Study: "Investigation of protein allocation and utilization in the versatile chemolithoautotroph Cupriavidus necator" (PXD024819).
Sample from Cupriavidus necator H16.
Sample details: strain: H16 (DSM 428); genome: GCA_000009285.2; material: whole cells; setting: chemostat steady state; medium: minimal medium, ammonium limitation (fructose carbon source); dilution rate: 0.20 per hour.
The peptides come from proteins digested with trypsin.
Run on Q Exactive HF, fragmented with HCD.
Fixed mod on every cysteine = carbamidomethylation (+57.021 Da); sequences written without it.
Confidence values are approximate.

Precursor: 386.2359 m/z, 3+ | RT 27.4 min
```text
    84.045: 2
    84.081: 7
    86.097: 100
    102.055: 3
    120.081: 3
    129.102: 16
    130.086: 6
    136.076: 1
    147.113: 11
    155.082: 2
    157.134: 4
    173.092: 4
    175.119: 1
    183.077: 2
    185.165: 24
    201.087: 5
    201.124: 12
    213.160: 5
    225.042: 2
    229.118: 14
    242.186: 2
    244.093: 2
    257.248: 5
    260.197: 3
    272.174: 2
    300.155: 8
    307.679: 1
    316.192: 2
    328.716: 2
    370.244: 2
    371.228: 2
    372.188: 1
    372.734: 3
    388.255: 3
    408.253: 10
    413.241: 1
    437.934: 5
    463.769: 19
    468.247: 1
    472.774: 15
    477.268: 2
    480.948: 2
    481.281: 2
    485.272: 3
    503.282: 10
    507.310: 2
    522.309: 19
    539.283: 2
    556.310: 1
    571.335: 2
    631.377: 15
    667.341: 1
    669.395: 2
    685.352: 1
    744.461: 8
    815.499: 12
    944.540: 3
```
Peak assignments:
m/z 84.045: E-18 immonium
m/z 84.081: K-17 immonium
m/z 86.097: L/I immonium
m/z 102.055: E immonium
m/z 129.102: y_1-18
m/z 130.086: y_1-17
m/z 147.113: y_1
m/z 173.092: EA-28 internal
m/z 183.077: EA-18 internal
m/z 185.165: a_2
m/z 201.087: EA internal
m/z 201.124: VE-28 internal
m/z 213.160: b_2
m/z 229.118: VE internal
m/z 242.186: y_2-18
m/z 244.093: DQ internal
m/z 260.197: y_2
m/z 300.155: VEA internal
m/z 307.679: y_5-17^2
m/z 316.192: y_5^2
m/z 370.244: y_3-18
m/z 371.228: y_3-17
m/z 372.188: KDQ internal
m/z 372.734: y_6^2
m/z 388.255: y_3
m/z 408.253: y_7^2
m/z 413.241: b_4
m/z 463.769: y_8-18^2
m/z 472.774: y_8^2
m/z 485.272: y_4-18
m/z 503.282: y_4
m/z 522.309: y_9^2
m/z 631.377: y_5
m/z 744.461: y_6
m/z 815.499: y_7
m/z 944.540: y_8
Rank 1: IVEAIKDQLK [firm]
Modifications: none
Molecular formula: C52H93N13O16
Precursor error: -0.4 ppm
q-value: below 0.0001
From protein: ABC-type transporter, periplasmic component: PAAT family (H16_A0472, Q0KEE9)
Protein positions: 70-79
Precursor neutral mass: 1155.686 Da
Order not shown by the fragments: none